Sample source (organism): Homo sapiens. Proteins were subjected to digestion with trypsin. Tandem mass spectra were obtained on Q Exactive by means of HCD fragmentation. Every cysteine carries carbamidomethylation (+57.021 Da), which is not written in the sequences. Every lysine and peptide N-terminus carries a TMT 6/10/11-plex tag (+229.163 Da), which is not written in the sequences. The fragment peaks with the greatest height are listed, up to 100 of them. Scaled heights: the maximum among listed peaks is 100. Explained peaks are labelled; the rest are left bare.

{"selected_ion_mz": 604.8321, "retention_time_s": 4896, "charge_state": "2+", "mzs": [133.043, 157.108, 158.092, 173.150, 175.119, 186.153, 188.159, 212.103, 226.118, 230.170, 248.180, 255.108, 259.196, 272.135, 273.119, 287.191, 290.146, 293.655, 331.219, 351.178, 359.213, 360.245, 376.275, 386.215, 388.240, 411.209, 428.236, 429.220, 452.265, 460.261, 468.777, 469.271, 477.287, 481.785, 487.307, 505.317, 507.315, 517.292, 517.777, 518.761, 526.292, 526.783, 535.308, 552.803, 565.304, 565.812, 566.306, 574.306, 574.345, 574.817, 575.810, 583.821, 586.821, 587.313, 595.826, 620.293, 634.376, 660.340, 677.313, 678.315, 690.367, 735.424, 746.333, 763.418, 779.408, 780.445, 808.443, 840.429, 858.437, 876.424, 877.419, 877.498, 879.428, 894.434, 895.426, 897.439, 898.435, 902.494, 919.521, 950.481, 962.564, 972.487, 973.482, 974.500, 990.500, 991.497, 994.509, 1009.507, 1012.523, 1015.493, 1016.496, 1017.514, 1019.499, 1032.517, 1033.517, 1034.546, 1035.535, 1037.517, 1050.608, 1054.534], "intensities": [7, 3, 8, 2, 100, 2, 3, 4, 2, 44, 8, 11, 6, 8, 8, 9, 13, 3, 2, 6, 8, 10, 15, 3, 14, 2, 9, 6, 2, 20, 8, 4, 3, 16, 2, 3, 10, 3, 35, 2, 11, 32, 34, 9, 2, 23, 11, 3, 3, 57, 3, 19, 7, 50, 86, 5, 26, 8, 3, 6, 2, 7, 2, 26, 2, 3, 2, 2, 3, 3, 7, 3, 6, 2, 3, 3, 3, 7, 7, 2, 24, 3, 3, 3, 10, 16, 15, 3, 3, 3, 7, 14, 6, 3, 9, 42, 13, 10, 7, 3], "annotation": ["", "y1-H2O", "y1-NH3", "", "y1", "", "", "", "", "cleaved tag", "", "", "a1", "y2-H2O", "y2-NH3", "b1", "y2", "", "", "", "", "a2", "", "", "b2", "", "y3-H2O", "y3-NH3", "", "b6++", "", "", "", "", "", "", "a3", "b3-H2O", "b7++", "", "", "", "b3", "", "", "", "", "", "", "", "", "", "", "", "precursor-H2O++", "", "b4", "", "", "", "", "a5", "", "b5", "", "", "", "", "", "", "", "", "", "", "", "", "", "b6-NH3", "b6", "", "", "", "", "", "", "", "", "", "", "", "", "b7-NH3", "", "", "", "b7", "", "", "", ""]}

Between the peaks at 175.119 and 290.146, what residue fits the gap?
With a residue mass of 115.027, aspartate (D) matches the gap of 115.027.

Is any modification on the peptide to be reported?
Nope.

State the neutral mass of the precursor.
Applying (m/z − 1.00728) × 2 yields 1207.650 Da.

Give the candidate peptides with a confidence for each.
GTFVERDR
How sure: confident

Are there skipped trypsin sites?
The count is 1, after R6.

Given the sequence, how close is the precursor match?
That is an error of -1.3 ppm, since the calculated m/z is 604.8329.

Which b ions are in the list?
b1, b2, b3, b4, b5, b6 and b7.

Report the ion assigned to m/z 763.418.
The ion b5 gives the peak at m/z 763.418; it corresponds to the first 5 residues (GTFVE), charge 1+.